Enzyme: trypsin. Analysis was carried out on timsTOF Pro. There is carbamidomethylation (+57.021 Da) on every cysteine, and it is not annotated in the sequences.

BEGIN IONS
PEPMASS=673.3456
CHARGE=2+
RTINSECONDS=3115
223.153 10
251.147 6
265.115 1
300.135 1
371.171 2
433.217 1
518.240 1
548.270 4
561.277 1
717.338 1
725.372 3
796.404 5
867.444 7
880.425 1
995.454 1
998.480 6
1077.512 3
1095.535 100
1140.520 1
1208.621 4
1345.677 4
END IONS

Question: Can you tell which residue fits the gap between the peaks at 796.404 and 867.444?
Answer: A gap of 71.040 fits alanine (A), residue mass 71.037.

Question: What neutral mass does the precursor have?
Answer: That works out to 1344.677 Da: (m/z − 1.00728) × 2.

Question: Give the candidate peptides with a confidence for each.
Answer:
* HIPMAAFQAGFR	very high, 99%

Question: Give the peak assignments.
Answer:
1095.535 → y10
223.153 → a2
867.444 → y8
251.147 → b2
998.480 → y9
796.404 → y7
1345.677 → precursor
1208.621 → y11
548.270 → y10++
725.372 → y6
371.171 → int PMAA
300.135 → int PMA
561.277 → y5-NH3
433.217 → y4-NH3
518.240 → int PMAAF

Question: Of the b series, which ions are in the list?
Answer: b2.

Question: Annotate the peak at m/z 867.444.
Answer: You are looking at y8 at m/z 867.444, which corresponds to the last 8 residues (AAFQAGFR), charge 1+.

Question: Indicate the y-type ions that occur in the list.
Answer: y6, y7, y8, y9, y10 and y11.